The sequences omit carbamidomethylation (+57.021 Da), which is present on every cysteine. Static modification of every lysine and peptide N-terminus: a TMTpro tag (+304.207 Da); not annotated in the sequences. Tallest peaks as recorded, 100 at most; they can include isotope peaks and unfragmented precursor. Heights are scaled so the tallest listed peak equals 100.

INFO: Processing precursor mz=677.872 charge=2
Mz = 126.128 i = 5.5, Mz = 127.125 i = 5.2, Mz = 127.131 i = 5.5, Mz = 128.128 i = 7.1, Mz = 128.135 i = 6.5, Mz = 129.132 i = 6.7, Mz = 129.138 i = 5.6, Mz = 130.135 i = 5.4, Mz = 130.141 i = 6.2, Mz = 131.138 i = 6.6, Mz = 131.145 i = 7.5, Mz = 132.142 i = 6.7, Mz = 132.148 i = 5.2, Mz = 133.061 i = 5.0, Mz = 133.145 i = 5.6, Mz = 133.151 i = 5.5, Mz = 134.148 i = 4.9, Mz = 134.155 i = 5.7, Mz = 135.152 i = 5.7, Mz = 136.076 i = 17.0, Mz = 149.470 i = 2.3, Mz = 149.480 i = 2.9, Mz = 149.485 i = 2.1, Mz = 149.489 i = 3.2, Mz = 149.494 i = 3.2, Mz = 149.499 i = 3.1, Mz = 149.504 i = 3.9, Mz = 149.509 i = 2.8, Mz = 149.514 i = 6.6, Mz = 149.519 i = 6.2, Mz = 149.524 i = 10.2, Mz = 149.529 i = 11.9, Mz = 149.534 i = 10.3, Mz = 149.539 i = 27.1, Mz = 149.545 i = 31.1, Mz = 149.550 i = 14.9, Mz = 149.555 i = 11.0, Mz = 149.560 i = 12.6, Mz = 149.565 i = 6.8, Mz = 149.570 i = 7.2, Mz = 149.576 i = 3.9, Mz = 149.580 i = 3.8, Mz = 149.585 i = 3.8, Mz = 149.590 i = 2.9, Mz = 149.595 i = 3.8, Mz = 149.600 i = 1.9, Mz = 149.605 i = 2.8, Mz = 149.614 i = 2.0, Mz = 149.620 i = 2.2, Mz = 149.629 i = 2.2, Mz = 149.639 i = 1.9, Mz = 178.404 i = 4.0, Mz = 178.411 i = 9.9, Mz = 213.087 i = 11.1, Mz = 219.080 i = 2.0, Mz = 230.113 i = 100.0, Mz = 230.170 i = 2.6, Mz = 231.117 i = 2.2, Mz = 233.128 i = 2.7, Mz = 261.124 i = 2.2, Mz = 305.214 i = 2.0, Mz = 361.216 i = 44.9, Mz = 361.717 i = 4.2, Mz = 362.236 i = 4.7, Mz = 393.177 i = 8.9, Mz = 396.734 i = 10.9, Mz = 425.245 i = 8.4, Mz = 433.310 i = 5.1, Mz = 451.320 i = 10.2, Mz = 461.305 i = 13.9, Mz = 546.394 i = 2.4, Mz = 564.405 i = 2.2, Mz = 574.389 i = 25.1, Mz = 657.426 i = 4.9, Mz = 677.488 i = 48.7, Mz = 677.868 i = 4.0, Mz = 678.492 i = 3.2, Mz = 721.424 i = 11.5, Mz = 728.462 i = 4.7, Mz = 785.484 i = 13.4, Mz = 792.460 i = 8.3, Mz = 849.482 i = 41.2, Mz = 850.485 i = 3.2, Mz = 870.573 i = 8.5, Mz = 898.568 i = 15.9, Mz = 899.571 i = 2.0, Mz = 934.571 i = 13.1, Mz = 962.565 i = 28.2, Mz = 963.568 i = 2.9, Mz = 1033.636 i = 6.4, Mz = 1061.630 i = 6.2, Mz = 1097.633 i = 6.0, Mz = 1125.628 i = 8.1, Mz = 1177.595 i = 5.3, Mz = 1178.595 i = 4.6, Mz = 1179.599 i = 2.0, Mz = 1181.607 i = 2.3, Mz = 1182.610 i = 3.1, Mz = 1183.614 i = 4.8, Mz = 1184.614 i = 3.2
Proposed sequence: GVLM(ox)AGLYPN, probability 99%
Molecular formula: C55[13C]7H100N12[15N]2O17S
Intensity explained: 53%
Backbone bonds with an ion: 8 of 9
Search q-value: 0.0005
Source protein: ATP-dependent RNA helicase DHX30 (DHX30, Q7L2E3)
Observed mass: 1353.729 Da
Specificity: one end was not made by the enzyme
Residues the ladder does not order: P9-N10
Peak annotations:
tag reporter 126.128
tag reporter 127.125
tag reporter 127.131
tag reporter 128.128
tag reporter 128.135
tag reporter 129.132
tag reporter 129.138
tag reporter 130.135
tag reporter 130.141
tag reporter 131.138
tag reporter 131.145
tag reporter 132.142
tag reporter 132.148
tag reporter 133.145
tag reporter 133.151
tag reporter 134.148
tag reporter 134.155
tag reporter 135.152
immonium Y 136.076
y2-NH3 213.087
y2 230.113
y2 13C 231.117
tag ion 305.214
b1 362.236
y3 393.177
a2 433.310
b2 461.305
a3 546.394
b3 574.389
b4-CH4SO 657.426
precursor 2+ 677.868
b4 721.424
b5-CH4SO 728.462
b6-CH4SO 785.484
b5 792.460
b6 849.482
b6 13C 850.485
b7-CH4SO 898.568
b7-CH4SO 13C 899.571
a7 934.571
b7 962.565
b7 13C 963.568
b8-CH4SO 1061.630
a8 1097.633
b8 1125.628

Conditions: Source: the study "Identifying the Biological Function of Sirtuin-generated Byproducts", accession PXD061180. The sample originates from Homo sapiens. Recorded for this sample: strain: HCT116; material: cell lysate; extract: soluble fraction after 48-58 °C heat gradient; multiplexed treatments: water control, O-acetyl-ADP-ribose, ADP-ribose, nicotinamide, NAD, AMP (1 mM each). The protease here was trypsin. For these measurements the instrument was Orbitrap Fusion Lumos and fragmentation was done by HCD.